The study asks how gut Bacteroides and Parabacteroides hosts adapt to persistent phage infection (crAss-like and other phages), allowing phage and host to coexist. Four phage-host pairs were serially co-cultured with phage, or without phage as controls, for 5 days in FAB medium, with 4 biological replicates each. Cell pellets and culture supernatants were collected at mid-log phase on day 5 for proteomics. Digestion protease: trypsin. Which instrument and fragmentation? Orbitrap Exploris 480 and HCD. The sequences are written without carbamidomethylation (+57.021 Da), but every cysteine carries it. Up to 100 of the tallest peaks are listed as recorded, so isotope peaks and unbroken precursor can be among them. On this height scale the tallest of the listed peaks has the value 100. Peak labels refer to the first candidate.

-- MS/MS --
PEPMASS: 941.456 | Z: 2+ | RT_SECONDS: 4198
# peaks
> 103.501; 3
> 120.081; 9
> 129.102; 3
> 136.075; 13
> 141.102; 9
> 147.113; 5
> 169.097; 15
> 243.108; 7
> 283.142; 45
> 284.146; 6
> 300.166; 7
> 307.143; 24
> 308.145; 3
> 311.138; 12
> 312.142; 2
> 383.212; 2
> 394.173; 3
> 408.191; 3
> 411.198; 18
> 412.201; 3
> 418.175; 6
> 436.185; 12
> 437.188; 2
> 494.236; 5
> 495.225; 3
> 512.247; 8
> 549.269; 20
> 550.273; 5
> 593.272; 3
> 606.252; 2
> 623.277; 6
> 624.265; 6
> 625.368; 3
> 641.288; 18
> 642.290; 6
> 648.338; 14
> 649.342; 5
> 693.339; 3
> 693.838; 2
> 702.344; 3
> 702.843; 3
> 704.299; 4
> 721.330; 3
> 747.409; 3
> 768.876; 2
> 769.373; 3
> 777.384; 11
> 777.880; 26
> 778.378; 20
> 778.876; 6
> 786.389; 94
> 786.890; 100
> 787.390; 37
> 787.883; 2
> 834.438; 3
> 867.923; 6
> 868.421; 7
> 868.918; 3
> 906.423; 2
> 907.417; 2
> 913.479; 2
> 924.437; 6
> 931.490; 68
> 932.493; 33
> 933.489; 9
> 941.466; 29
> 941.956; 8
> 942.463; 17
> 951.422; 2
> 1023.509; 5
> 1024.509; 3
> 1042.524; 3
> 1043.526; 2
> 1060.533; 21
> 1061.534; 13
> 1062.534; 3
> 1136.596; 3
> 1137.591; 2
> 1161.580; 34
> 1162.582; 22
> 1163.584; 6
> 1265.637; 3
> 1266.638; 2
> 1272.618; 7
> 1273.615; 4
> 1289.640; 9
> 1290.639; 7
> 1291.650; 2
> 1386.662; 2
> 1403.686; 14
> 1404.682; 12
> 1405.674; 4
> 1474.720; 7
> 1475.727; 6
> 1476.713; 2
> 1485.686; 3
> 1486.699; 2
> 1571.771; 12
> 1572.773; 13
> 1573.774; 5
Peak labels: 147.113 -> y1, 307.143 -> y2, 436.185 -> y3, 549.269 -> y4, 648.338 -> y5, 747.409 -> y6, 834.438 -> y7, 931.490 -> y8, 1060.533 -> y9, 1161.580 -> y10, 1289.640 -> y11, 1403.686 -> y12, 702.344 -> y12²⁺, 1474.720 -> y13, 1571.771 -> y14, 786.389 -> y14²⁺, 867.923 -> y15²⁺, 311.138 -> b2, 408.191 -> b3, 593.272 -> b5, 721.330 -> b6, 951.422 -> b8, 129.102 -> y1-H2O, 418.175 -> y3-H2O, 913.479 -> y8-H2O, 1042.524 -> y9-H2O, 1272.618 -> y11-NH3, 1386.662 -> y12-NH3, 693.339 -> y12-H2O²⁺, 777.384 -> y14-H2O²⁺, 777.880 -> y14-NH3²⁺, 704.299 -> b6-NH3, 283.142 -> a2, 141.102 -> int. PA-CO, 169.097 -> int. PA, 243.108 -> int. NQ, 411.198 -> int. PANQ, 512.247 -> int. PANQT, 641.288 -> int. PANQTE, 120.081 -> immonium F, 136.075 -> immonium Y, 284.146 -> a2 isotope, 308.145 -> y2 isotope, 312.142 -> b2 isotope, 412.201 -> int. PANQ isotope, 437.188 -> y3 isotope, 550.273 -> y4 isotope, 642.290 -> int. PANQTE isotope, 649.342 -> y5 isotope, 693.838 -> y12-H2O²⁺ isotope, 702.843 -> y12²⁺ isotope, 778.378 -> y14-NH3²⁺ isotope, 778.876 -> y14-NH3²⁺ 2nd isotope, 786.890 -> y14²⁺ isotope, 787.390 -> y14²⁺ 2nd isotope, 868.421 -> y15²⁺ isotope, 868.918 -> y15²⁺ 2nd isotope, 932.493 -> y8 isotope, 933.489 -> y8 2nd isotope, 1043.526 -> y9-H2O isotope, 1061.534 -> y9 isotope, 1062.534 -> y9 2nd isotope, 1162.582 -> y10 isotope, 1163.584 -> y10 2nd isotope, 1273.615 -> y11-NH3 isotope, 1290.639 -> y11 isotope, 1291.650 -> y11 2nd isotope, 1404.682 -> y12 isotope, 1405.674 -> y12 2nd isotope, 1475.727 -> y13 isotope, 1572.773 -> y14 isotope, 1573.774 -> y14 2nd isotope
Potential peptides: {"FYPANQTEPSVVLECK": 0.99}
Modifications: only the fixed ones
Chemical formula: C84H128N20O27S
Calculated mass: 1880.8979 Da
Backbone bonds with an ion: 15 of 15
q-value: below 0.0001
Observed mass: 1880.897 Da
Order not fixed by the main ion series: none